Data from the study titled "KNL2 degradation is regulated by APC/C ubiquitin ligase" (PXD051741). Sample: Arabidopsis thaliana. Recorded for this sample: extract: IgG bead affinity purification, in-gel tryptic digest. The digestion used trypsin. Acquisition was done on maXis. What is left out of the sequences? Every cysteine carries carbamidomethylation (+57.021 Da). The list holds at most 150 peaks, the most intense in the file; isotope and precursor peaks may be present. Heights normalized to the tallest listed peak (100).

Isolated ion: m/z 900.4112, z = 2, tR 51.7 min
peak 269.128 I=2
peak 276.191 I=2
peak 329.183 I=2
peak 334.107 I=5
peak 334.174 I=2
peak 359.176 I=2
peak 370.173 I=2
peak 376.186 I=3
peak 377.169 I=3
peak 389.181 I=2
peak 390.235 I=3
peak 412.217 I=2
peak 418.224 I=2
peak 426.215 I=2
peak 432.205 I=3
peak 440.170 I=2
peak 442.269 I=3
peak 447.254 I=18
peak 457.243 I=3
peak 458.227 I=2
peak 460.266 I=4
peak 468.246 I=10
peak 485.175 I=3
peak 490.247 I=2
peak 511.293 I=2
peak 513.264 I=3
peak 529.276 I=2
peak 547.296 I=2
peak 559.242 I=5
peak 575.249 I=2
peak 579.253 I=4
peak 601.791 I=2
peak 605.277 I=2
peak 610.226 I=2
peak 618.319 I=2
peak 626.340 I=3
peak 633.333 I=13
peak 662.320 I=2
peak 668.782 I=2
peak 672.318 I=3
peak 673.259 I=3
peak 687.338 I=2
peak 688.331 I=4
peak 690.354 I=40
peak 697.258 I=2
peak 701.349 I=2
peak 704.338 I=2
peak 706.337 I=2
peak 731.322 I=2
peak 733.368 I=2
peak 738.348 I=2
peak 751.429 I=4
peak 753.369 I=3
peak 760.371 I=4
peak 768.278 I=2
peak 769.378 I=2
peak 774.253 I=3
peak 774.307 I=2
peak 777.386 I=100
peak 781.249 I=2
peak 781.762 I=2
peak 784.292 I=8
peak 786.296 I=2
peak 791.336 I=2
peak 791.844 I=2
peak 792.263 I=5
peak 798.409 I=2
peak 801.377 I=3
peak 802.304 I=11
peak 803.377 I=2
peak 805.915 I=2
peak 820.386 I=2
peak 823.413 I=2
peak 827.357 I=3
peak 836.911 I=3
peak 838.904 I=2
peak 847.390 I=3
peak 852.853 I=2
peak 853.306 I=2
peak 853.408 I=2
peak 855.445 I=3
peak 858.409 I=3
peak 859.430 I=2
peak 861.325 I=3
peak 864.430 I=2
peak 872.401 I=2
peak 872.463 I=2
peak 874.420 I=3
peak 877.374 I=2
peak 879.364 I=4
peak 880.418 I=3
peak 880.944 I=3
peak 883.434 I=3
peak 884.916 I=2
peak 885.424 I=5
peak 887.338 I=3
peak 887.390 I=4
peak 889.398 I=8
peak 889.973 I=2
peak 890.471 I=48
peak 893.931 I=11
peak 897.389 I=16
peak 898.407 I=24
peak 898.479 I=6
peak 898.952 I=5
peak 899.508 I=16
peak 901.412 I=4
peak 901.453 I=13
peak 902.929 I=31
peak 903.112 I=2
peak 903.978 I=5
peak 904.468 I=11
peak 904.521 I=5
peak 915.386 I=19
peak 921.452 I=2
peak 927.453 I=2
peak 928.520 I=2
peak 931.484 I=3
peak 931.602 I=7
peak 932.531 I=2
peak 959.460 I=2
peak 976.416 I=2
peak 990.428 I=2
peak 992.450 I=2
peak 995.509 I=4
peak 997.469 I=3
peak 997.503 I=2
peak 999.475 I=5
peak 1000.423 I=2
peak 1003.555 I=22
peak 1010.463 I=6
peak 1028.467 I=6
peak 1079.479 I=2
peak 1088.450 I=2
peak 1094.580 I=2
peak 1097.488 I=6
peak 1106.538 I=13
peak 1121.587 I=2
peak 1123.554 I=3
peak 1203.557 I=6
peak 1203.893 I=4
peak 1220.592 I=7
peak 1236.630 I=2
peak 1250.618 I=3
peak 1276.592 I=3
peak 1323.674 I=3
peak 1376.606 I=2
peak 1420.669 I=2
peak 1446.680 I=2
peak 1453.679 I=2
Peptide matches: {"MSDFVNPDAGYLLDDK": "fairly high"}
Modified residues: none
Elemental formula: C79H118N18O28S
Theoretical neutral mass: 1798.8084 Da
Mass error: -0.3 ppm
Cleavages seen: 7 of 15
Precursor neutral mass: 1798.808 Da
Order not fixed by the main ion series: M1-D3, F4-V5, D8-A9, G10-L12, D14-K16
What each peak is: 334.11 (b3), 377.17 (y3), 490.25 (y4), 601.79 (y11-H2O 2+), 774.31 (b7-NH3), 791.34 (b7), 823.41 (y7), 992.45 (y9-NH3), 1106.54 (y10), 1203.56 (y11-NH3), 1220.59 (y11)